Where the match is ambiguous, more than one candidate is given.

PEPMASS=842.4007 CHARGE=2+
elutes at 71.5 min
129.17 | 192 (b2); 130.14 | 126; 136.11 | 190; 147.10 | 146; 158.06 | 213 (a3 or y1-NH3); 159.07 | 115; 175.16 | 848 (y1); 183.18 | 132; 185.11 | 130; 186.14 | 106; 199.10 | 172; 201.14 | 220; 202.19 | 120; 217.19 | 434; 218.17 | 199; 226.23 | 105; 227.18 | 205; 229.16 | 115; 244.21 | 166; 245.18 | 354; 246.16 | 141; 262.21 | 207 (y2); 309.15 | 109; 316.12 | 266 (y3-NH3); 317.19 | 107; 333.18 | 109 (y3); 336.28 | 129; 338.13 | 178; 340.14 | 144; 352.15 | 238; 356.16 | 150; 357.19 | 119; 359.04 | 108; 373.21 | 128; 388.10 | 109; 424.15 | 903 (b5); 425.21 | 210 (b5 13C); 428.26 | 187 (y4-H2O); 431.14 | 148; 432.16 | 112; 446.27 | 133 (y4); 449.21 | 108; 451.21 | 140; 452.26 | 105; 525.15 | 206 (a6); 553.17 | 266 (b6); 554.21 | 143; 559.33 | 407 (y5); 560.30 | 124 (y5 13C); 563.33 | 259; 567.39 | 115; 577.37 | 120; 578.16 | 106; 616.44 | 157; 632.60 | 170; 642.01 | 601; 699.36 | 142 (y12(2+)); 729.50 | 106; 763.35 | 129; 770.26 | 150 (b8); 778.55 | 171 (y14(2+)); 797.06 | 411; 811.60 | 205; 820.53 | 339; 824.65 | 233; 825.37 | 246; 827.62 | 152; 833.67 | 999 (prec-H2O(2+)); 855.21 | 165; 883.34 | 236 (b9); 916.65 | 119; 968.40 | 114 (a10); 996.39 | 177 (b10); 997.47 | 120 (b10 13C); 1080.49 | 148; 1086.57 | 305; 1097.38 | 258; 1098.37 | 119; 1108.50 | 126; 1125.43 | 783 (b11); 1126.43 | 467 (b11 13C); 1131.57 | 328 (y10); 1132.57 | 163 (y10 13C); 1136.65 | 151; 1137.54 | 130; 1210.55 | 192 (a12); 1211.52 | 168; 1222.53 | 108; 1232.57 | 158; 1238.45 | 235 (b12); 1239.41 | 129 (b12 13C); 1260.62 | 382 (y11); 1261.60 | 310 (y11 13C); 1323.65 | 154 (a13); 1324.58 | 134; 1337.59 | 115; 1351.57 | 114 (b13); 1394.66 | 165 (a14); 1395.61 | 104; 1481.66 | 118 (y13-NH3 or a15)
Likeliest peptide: GAGTDEGC(cam)LIEILASR, carrying a sodium ion in place of a proton (+21.982 Da) at an undetermined site
Posterior probability: 90%
Protein match: Annexin A4 (ANXA4, P09525)
Location: 101-116
Taxon: Homo sapiens
Observed mass: 1682.787 Da

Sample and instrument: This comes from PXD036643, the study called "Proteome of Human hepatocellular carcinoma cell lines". The biological material was derived from Homo sapiens. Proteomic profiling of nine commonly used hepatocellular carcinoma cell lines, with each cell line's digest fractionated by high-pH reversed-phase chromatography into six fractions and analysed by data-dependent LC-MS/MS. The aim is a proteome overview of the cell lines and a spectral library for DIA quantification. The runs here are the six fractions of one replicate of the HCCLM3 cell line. Experimental condition: run type: fraction series; strain: HCCLM3; material: cultured cells; health: hepatocellular carcinoma; medium: DMEM with 10% fetal bovine serum; extract: whole-cell lysate tryptic peptides, high-pH reversed-phase fractionated; fraction: 4. The protein sample was treated with trypsin for digestion. MS instrument: Q Exactive HF | fragmentation: HCD. Expect fragment mass errors of up to 0.5 m/z.